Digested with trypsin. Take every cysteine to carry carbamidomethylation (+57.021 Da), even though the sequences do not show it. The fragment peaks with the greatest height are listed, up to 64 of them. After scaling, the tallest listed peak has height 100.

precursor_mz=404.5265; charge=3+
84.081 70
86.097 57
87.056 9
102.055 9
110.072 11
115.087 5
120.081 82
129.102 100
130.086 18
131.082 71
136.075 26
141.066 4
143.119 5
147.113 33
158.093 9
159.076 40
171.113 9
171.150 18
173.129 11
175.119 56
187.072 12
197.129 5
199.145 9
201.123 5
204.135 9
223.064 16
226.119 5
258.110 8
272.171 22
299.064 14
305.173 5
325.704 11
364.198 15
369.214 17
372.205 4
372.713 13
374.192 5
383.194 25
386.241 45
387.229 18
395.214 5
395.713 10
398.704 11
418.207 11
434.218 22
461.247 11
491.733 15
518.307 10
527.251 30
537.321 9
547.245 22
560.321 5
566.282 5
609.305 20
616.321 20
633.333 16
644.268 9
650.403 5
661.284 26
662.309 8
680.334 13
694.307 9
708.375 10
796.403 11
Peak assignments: 84.081 imm K-NH3, 87.056 imm N, 131.082 a2, 136.075 imm Y, 141.066 b2-H2O, 158.093 y1-NH3, 159.076 b2, 175.119 y1, 258.110 int AAD, 372.205 y3-H2O, 398.704 y6^2, 434.218 y7^2, 491.733 y8^2, 518.307 y4, 527.251 y9^2, 633.333 y5, 796.403 y6
Best match: SAADAYDKNTR - 99%
PTMs: none | Calculated monoisotopic mass: 1210.5578 Da | Share of listed intensity explained: 34% | Backbone bonds with an ion: 7 of 10 | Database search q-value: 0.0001 | Order not shown by the fragments: S1-A2, K8-T10